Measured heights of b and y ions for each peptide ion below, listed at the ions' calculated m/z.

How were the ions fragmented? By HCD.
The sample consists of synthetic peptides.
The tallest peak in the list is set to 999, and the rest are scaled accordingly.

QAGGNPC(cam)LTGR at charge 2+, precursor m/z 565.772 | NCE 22
703.356  999 y6
931.441  284 y9
352.181  254 y6²⁺
333.188  206 y3
200.103  153 b2
232.140  131 y2
428.189  124 b5
446.272  77 y4
606.303  57 y5
409.203  55 y7²⁺
817.398  53 y7
466.224  48 y9²⁺
501.743  46 y10²⁺
1002.479  43 y10
874.420  37 y8
525.242  29 b6
175.119  19 y1
314.146  16 b4
798.356  15 b8
257.124  12 b3
899.404  10 b9
437.714  4 y8²⁺

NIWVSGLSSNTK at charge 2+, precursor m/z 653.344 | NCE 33
793.405  999 y8
1078.553  655 y10
228.134  640 b2
892.473  539 y9
414.214  464 b3
706.373  287 y7
536.267  252 y5
449.235  156 y4
362.203  91 y3
649.352  77 y6
513.282  72 b4
147.113  67 y1
248.160  55 y2
600.314  21 b5
539.780  11 y10²⁺
857.452  10 b8
770.420  6 b7
596.322  5 y11²⁺

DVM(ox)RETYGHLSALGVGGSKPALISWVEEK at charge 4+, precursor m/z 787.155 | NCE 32
553.240  999 b9²⁺
1171.636  724 y10
773.870  618 b14²⁺
653.298  529 b11²⁺
777.378  481 y6
609.782  479 b10²⁺
688.817  424 b12²⁺
828.951  417 y16²⁺
586.322  383 y10²⁺
968.414  367 b8
964.528  307 y19²⁺
890.462  295 y7
885.493  288 y17²⁺
745.359  271 b13²⁺
276.155  269 y2
147.113  267 y1
823.404  223 b15²⁺
405.198  219 y3
1003.546  196 y8
880.425  189 b17²⁺
504.266  184 y4
1074.583  182 y9
923.941  155 b18²⁺
911.393  141 b7
1021.070  129 y20²⁺
851.914  122 b16²⁺
650.369  113 y11²⁺
750.906  106 y14²⁺
921.012  96 y18²⁺
881.451  95 b25³⁺
914.474  86 b26³⁺
1105.473  83 b9
987.989  77 b19²⁺
1218.557  72 b10
722.396  58 y13²⁺
1500.806  51 y14
748.329  51 b6
790.414  50 b23³⁺
715.025  43 b21³⁺
819.425  40 b24³⁺
647.282  30 b5
518.239  26 b4
215.103  25 b2
568.279  23 b16³⁺

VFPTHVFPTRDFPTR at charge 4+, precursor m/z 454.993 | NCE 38
618.330  999 y10²⁺
568.796  899 y9²⁺
520.288  873 y4
175.119  487 y1
495.262  474 y8²⁺
686.860  349 y11²⁺
458.242  294 y11³⁺
737.383  258 y12²⁺
373.219  190 y3
247.144  133 b2
635.315  122 y5
318.161  110 y5²⁺
491.925  43 y12³⁺
989.516  22 y8
582.303  21 b5
276.167  18 y2
785.910  14 y13²⁺
446.735  12 y7²⁺

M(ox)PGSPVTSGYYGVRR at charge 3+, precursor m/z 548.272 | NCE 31
627.833  999 y11²⁺
699.860  692 y13²⁺
748.386  476 y14²⁺
671.349  291 y12²⁺
529.773  252 y9²⁺
579.307  185 y10²⁺
245.095  154 b2
175.119  100 y1
479.249  84 y8²⁺
389.149  67 b4
302.117  39 b3
435.733  33 y7²⁺
650.373  21 y5
487.310  20 y4
1058.538  14 y9
325.690  12 y5²⁺
585.270  7 b6

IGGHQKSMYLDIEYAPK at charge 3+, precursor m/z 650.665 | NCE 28
835.420  999 y7
244.166  672 y2
615.800  552 b11²⁺
948.504  498 y8
501.745  459 b9²⁺
607.309  395 y5
558.287  395 b10²⁺
720.393  347 y6
918.951  260 y16²⁺
478.266  234 y4
1002.483  216 b9
736.864  195 b13²⁺
1111.567  194 y9
315.203  166 y3
672.342  164 b12²⁺
493.252  164 b5
839.419  155 b8
420.213  148 b8²⁺
365.193  105 b4
818.395  103 b14²⁺
890.440  96 y15²⁺
621.347  83 b6
853.914  78 b15²⁺
147.113  77 y1
354.693  74 b7²⁺
708.379  59 b7
1115.567  54 b10
1230.594  54 b11
793.400  46 y13²⁺
171.113  42 b2
729.371  42 y12²⁺
861.930  39 y14²⁺
474.755  38 y8²⁺
1329.640  30 y11
360.700  30 y6²⁺
556.287  27 y9²⁺
1242.608  24 y10
228.134  15 b3
621.807  7 y10²⁺

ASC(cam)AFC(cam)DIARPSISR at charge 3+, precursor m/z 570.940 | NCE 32
696.856  999 y12²⁺
661.338  952 y11²⁺
776.872  488 y13²⁺
587.803  401 y10²⁺
450.275  144 y8²⁺
159.076  119 b2
559.320  88 y5
820.388  88 y14²⁺
175.119  86 y1
507.788  72 y9²⁺
319.107  49 b3
393.733  41 y7²⁺
390.144  35 b4
358.214  23 y6²⁺

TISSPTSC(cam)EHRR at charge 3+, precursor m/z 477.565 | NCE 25
608.778  999 y10²⁺
215.139  79 b2
565.262  53 y9²⁺
521.746  52 y8²⁺
665.320  14 y11²⁺
302.171  9 b3
175.119  5 y1
468.279  3 y3
234.643  2 y3²⁺
473.220  2 y7²⁺
422.696  1 y6²⁺